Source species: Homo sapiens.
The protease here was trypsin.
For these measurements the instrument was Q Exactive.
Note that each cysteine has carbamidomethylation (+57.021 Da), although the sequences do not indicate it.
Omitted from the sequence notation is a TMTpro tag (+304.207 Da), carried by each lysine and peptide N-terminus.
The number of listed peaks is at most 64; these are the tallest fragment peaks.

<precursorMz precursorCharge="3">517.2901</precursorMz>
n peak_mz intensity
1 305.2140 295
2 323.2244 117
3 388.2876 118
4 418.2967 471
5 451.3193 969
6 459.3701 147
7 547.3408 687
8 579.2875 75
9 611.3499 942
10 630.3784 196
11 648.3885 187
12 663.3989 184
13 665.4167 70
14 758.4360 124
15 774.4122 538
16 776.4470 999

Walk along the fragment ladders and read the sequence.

Since the precursor at m/z 517.2901 has charge 3+, its neutral mass is 1548.848 Da.

From a start of water plus a proton (19.018), the y ions read from the C-terminal end:
y1 451.3193: +432.3015 = K(+304.21)
y2 611.3499: +160.0306 = C(+57.02)
y3 774.4122: +163.0623 = Y
What remains between the final y ion and the whole peptide (MH+)? 775.44 = a gap, left open

Reading from the N-terminal end, the b series starts at a proton (1.007):
b1 418.2967: +417.2894 = L/I with the terminal +304.21
b2 547.3408: +129.0441 = E
b3 648.3885: +101.0477 = T
b4 776.4470: +128.0585 = Q
Going from the last b ion to the whole peptide (MH+ minus water): 755.40 = a gap, left open

LETQYCK is the matched peptide, and its calculated mass is 1548.847 Da. Telling L from I takes more than these masses.

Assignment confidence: very high
Peaks accounted for:
  305.21 intact tag
  418.30 b1+
  451.32 y1+
  547.34 b2+
  611.35 y2+
  630.38 b3-H2O+
  648.39 b3+
  758.44 b4-H2O+
  774.41 y3+
  776.45 b4+